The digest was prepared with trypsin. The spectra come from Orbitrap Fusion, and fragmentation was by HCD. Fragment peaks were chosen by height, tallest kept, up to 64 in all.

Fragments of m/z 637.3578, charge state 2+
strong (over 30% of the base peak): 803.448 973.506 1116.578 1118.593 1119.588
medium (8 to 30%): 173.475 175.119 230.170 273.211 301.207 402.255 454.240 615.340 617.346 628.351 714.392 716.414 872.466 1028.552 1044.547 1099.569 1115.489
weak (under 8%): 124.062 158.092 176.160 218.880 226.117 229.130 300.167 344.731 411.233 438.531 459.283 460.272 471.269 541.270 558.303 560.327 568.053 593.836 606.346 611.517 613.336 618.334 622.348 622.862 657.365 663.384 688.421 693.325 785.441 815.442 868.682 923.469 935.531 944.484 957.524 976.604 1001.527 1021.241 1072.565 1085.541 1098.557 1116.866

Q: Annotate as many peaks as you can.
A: 175.119 (y1 +R), 471.269 (y5), 558.303 (y6 +S), 657.365 (y7 +V), 714.392 (y8 +G), 815.442 (y9 +T), 872.466 (y10 +G), 973.506 (y11 +T), 301.207 (b1 +[TMT6plex]-A), 402.255 (b2 +T), 459.283 (b3 +G), 560.327 (b4 +T), 617.346 (b5 +G), 716.414 (b6 +V), 803.448 (b7 +S), 957.524 (b9 +PG), 1028.552 (b10 +A), 158.092 (y1-17), 229.130 (y2-17), 300.167 (y3-17), 454.240 (y5-17), 541.270 (y6-17), 785.441 (b7-18), 273.211 (a1), 688.421 (a6), 628.351 (parent-18^2+), 226.117 (int. PGA), 230.170 (whole tag)

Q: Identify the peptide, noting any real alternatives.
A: [TMT6plex]-ATGTGVSPGAAR
Probability: 0.99

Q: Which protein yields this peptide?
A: Uncharacterized protein (CHLRE_17g739700v5, A0A2K3CRN3), residues 1029 to 1040.

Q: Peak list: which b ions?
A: b1, b2, b3, b4, b5, b6, b7, b9 and b10.